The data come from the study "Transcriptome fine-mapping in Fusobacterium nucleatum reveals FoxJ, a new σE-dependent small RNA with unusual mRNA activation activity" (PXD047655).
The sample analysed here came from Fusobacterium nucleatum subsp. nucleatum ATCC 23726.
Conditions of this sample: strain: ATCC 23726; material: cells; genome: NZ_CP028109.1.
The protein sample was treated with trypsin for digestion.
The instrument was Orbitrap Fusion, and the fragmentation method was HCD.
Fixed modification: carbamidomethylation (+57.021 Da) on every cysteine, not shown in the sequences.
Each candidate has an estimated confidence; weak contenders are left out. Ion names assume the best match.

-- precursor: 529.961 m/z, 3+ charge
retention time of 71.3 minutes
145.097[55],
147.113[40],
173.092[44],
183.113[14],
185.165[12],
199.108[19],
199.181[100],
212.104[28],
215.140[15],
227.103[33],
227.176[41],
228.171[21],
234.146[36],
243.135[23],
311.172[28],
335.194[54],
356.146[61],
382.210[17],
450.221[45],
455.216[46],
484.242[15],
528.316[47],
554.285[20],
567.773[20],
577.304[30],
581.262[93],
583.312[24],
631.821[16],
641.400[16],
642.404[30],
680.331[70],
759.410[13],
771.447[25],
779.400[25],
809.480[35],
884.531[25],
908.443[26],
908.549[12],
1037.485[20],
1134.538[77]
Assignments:
y1	147.113
int PE-CO	199.108
a2	199.181
int PE	227.103
b2	227.176
int VK	228.171
y2	234.146
y3	335.194
int PEE	356.146
y4	450.221
int PEEV	455.216
int KPEE	484.242
int PEEVV	554.285
y10^2	567.773
y5	581.262
y11^2	631.821
y6	680.331
y7	779.400
b7	809.480
y8	908.443
b8	908.549
y9	1037.485
y10	1134.538
Match: LLVKPEEVVMDTSK [almost certain]
Monoisotopic mass: 1586.8589 Da
Bond coverage: 12 of 13
Observed mass: 1586.861 Da
Stretches of unproven order: none